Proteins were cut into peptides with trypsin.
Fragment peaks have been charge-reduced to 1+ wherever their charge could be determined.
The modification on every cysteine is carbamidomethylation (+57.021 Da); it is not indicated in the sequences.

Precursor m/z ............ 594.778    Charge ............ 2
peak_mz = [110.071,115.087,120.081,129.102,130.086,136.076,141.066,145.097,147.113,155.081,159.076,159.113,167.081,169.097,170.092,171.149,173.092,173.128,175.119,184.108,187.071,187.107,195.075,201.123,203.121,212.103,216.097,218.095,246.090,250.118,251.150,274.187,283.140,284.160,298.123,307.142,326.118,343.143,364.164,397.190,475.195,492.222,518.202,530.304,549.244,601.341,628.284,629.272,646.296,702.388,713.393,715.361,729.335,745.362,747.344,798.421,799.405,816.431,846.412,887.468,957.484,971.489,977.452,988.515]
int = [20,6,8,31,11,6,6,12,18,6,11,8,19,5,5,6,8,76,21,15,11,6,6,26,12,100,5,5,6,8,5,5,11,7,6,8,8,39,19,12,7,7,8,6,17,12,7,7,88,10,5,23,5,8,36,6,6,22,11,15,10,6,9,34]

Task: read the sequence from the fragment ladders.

Precursor record: m/z 594.778 | charge 2+ | neutral mass 1187.541 Da.

Beginning at water plus a proton (19.018), read the y ions from the C-terminus:
y1 147.113: +128.095 = K
y2 307.142: +160.029 = C(+57.02)
y3 364.164: +57.022 = G
y4 492.222: +128.058 = Q
y5 549.244: +57.022 = G
y6 646.296: +97.052 = P
y7 747.344: +101.048 = T
y8 846.412: +99.068 = V
y9 977.452: +131.040 = M
From the last y ion to the whole peptide (MH+): 211.10 = a gap, perhaps N + P

b series, read from the N-terminus, beginning at a proton (1.007):
b2 212.103: +211.096 = a gap, perhaps N + P
b3 343.143: +131.040 = M

Sequence with mass gaps: (211.096 Da)MVTPGQGCK.

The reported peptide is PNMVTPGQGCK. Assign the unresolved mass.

PN weighs 211.096, for the gap of 211.096.
Its calculated mass is 1187.543 Da, and the precursor gives 1187.541.

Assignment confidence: confident, 99%
Peak identities:
y1-H2O: 129.102
y1-NH3: 130.086
y1: 147.113
int(PG): 155.081
int(VT-CO): 173.128
a2: 184.108
b2-NH3: 195.075
int(VT): 201.123
b2: 212.103
int(NM-CO): 218.095
int(NM): 246.090
int(PGQ): 283.140
y2: 307.142
b3-NH3: 326.118
b3: 343.143
y3: 364.164
y4-NH3: 475.195
y4: 492.222
y5: 549.244
y6-NH3: 629.272
y6: 646.296
y7-H2O: 729.335
y7: 747.344
y8: 846.412
y9: 977.452